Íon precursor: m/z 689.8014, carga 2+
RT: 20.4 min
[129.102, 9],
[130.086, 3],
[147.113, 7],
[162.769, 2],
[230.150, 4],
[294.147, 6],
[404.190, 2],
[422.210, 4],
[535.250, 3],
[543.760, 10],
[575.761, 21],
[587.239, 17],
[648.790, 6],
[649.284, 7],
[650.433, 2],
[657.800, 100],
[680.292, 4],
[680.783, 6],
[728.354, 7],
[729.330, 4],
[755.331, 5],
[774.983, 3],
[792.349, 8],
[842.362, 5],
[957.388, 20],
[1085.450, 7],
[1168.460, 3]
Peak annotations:
y1-H2O 129.102
y1-NH3 130.086
y1 147.113
y2-CH4SO 230.150
y2 294.147
y3 422.210
y10-CH4SO++ 543.760
y10++ 575.761
b5 587.239
p-CH4SO++ 657.800
p-H2O++ 680.783
y7-CH4SO 728.354
b7 755.331
y7 792.349
b8 842.362
b9 957.388
b10 1085.450
Suggested sequence: [Acetyl]-ADSRDPASDQM[Oxidation]K (99%)
Mods: acetylation on the N-terminus and oxidation on M11
Elemental formula: C53H87N17O24S
Share of listed intensity explained: 87%
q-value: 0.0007
Protein's organism: Rattus norvegicus
Observed mass: 1377.588 Da
Order not shown by the fragments: A1-D2, S3-D5, P6-A7

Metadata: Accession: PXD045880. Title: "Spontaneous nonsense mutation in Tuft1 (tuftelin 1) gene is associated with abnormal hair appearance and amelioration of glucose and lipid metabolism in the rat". Species: Rattus norvegicus. Conditions of this sample: strain: BXH6 recombinant inbred; material: liver; genotype: Tuft1 nonsense mutant. Peptides were produced with trypsin as the protease. The instrument was Orbitrap Exploris 480, and the fragmentation method was HCD.